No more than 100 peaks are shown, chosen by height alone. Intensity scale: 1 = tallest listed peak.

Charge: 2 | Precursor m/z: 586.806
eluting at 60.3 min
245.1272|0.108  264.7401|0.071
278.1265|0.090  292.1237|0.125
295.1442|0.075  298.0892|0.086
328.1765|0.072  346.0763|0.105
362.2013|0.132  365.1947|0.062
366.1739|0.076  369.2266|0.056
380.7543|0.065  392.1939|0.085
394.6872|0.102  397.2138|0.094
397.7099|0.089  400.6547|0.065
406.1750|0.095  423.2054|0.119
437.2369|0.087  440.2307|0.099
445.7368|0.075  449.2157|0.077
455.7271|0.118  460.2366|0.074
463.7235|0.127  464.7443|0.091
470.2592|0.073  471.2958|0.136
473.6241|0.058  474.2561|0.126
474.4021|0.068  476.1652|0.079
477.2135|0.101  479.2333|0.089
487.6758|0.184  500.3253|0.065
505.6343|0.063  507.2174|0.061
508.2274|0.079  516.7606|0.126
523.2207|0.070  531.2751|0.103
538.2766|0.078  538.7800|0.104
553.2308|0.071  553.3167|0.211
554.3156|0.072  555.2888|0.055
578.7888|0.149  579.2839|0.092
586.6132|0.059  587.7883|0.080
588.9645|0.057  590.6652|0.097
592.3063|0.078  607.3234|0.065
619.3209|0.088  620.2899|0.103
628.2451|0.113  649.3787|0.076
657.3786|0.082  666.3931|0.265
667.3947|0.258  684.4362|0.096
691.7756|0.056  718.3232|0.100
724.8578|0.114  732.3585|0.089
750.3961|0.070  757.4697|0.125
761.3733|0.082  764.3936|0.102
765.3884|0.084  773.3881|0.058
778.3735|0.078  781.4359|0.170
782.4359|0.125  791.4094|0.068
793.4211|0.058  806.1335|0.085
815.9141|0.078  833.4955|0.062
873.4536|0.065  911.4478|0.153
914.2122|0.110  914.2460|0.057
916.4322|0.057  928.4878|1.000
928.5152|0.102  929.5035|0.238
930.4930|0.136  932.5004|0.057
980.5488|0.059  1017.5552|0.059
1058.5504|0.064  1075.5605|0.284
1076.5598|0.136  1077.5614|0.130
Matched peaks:
928.49,y7
1075.56,y8
666.39,y5
553.32,y4
781.44,y6
1076.56,y8 isotope
1077.56,y8 2nd isotope
782.44,y6 isotope
423.21,y3-NH3
245.13,b2
538.78,y8 2+ isotope
764.39,y6-NH3
440.23,y3
464.74,y7 2+
392.19,b3
538.28,y8 2+
649.38,y5-NH3
295.14,y2-NH3
470.26,internal DLLQ
554.32,y4 isotope
1058.55,y8-NH3
507.22,b4
Top hit: PFFDLLQHR (confidence 0.99)
Modifications: none
Monoisotopic mass: 1171.6138 Da
Matched intensity: 33%
Bonds covered: 6 of 8
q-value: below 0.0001
Precursor neutral mass: 1171.597 Da
Residues whose order the peaks leave open: Q7-R9

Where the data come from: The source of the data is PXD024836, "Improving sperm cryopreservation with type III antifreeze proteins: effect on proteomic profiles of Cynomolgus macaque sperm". The sample was digested using trypsin. The experiment used timsTOF Pro as its mass spectrometer.